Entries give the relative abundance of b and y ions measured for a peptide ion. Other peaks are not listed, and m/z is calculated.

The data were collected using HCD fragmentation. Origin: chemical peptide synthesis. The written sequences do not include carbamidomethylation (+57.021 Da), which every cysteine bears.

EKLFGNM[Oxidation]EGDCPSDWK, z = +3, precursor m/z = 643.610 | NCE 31
147.11 37 y1
258.14 14 b2
316.66 14 y5++
333.19 60 y2
371.23 22 b3
396.67 13 y6++
448.22 11 y3
518.30 15 b4
535.25 15 y4
575.32 3 b5
620.73 4 y10++
632.30 100 y5
689.36 10 b6
792.33 32 y6
907.36 17 y7
964.38 40 y8
1093.43 12 y9
1137.49 5 b10

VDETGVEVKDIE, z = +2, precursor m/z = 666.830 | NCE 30
148.06 58 y1
215.10 100 b2
261.14 13 y2
344.15 43 b3
376.17 3 y3
445.19 18 b4
495.26 4 y9++
502.21 24 b5
504.27 62 y4
536.76 17 b10++
601.28 10 b6
603.33 35 y5
730.33 13 b7
732.38 61 y6
829.39 7 b8
831.45 18 y7
888.47 58 y8
989.51 38 y9
1072.52 51 b10
1118.56 17 y10
1185.60 12 b11
1233.58 20 y11

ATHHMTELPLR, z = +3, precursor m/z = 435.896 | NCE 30
173.09 6 b2
175.12 22 y1
193.13 16 y3++
249.67 2 y4++
288.20 9 y2
289.63 2 b5++
310.15 6 b3
340.15 9 b6++
385.26 100 y3
404.67 10 b7++
447.21 16 b4
461.22 2 b8++
498.34 26 y4
498.77 11 y8++
567.30 7 y9++
578.25 7 b5
617.82 2 y10++
627.38 20 y5
679.30 4 b6
728.43 13 y6
808.34 13 b7
859.47 11 y7
996.53 4 y8

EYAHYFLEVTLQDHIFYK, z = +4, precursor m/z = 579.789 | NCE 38
147.11 100 y1
293.11 3 b2
310.18 84 y2
354.20 5 y5++
457.24 95 y3
475.74 18 y7++
501.21 34 b4
532.28 45 y8++
570.33 39 y4
582.81 39 y9++
664.27 32 b5
707.39 58 y5
805.38 29 b13++
811.34 32 b6
822.41 66 y6
924.43 8 b7
950.47 66 y7
1063.56 29 y8
1164.60 21 y9

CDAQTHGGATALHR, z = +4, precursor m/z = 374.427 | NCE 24
156.59 18 y2++
175.12 32 y1
213.13 21 y3++
248.65 13 y4++
276.06 22 b2
299.18 13 y5++
307.17 15 y9+++
312.18 100 y2
334.70 3 y6++
340.85 31 y10+++
347.10 9 b3
357.14 5 b6++
363.21 2 y7++
383.54 9 y11+++
391.72 24 y8++
407.21 38 y12+++
414.16 8 b8++
425.26 75 y3
445.56 19 y13+++
449.68 20 b9++
460.25 32 y9++
475.16 4 b4
496.30 45 y4
500.20 11 b10++
510.77 37 y10++
535.72 3 b11++
574.80 11 y11++
597.35 15 y5
610.32 3 y12++
725.41 4 y7
782.43 17 y8
898.35 3 b9
999.39 2 b10

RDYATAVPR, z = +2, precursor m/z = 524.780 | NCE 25
175.12 48 y1
272.14 59 b2
272.17 33 y2
339.66 4 b6++
371.24 7 y3
435.20 5 b3
442.28 5 y4
543.32 10 y5
607.28 5 b5
614.36 11 y6
678.32 22 b6
777.39 100 b7
874.44 26 b8
892.45 46 y8

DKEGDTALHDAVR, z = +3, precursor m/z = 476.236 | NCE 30
175.12 20 y1
244.13 18 b2
274.19 4 y2
299.16 68 y5++
345.22 32 y3
355.70 18 y6++
373.17 16 b3
391.22 13 y7++
441.74 38 y8++
460.25 81 y4
484.23 4 b9++
499.26 11 y9++
527.77 71 y10++
541.74 3 b10++
545.22 8 b5
577.26 4 b11++
592.29 83 y11++
597.31 100 y5
646.27 4 b6
656.34 2 y12++
710.39 34 y6
717.30 13 b7
781.43 15 y7
830.39 7 b8
882.48 6 y8
997.51 1 y9
1054.53 2 y10